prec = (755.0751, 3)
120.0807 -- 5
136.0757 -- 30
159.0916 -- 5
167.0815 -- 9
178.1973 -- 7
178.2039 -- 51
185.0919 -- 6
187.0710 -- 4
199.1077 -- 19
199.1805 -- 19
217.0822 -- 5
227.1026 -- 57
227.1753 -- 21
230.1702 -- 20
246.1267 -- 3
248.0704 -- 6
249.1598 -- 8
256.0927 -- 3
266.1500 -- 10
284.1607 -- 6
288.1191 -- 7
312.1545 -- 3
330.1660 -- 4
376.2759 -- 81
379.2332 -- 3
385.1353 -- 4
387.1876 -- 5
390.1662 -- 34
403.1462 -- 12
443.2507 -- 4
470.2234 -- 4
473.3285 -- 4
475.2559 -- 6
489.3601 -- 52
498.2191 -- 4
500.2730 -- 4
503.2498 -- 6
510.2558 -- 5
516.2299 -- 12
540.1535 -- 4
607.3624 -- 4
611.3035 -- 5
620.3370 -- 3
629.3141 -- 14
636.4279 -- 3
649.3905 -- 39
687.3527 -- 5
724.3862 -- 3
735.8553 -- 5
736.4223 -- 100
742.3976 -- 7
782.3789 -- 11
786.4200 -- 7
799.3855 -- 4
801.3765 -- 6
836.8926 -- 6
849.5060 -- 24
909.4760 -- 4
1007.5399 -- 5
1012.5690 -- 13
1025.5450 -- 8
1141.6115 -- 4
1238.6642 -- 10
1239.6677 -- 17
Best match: ILIDTGEPSVPEYISC(cam)LK(tmt)
Estimated probability: 99%
Other contenders: none found
Mods: carbamidomethylation on C16 and a TMT 6/10/11-plex tag on K18 | Molecular formula: C99[13C]4H168N21[15N]O32S | Error: +0.6 ppm | Share of listed intensity explained: 74% | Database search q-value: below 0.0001 | From protein: Endoribonuclease LACTB2 (Lactb2, Q99KR3) | Position in protein: 43-60 | Organism: Mus musculus | Measured neutral mass: 2262.203 Da | Stretches of unproven order: I3-E7, P8-V10
Fragment matches: y4+ 736.4223 | y1+ 376.2759 | int EP 227.1026 | y2+ 489.3601 | y3+ 649.3905 | int PEY 390.1662 | immonium Y 136.0757 | y5+ 849.5060 | b2+ 227.1753 | intact tag 230.1702 | int EP-CO 199.1077 | a2+ 199.1805 | y6+ 1012.5690 | int DTGE 403.1462 | y8+ 1238.6642 | int PSV-H2O 266.1500 | int PS-H2O 167.0815 | b10+ 1025.5450 | int TGE 288.1191 | b7+ 742.3976 | int PSV 284.1607 | int SC(cam) 248.0704 | int PS 185.0919 | int PEYI 503.2498 | int PSVPE 510.2558 | int DT 217.0822 | int IDTG 387.1876 | b10-H2O+ 1007.5399 | int IDT 330.1660 | y7+ 1141.6115 | int GE 187.0710 | int LIDT 443.2507 | b7-H2O+ 724.3862 | int IDT-H2O 312.1545

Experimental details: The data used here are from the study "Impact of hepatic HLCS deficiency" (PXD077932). The sample is from Mus musculus. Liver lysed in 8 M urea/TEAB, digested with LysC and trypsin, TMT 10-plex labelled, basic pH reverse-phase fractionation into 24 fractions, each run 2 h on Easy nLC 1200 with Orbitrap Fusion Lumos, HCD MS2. Experimental condition: run type: fraction series; material: liver; genotype: Hlcs floxed; time: 24 h fasted; tmt mix: eGFP-injected control and iCre-injected Hlcs liver knockout; fraction: 3. Enzyme used for proteolysis: trypsin. The measurements used Orbitrap Fusion Lumos as the mass spectrometer and HCD for fragmentation.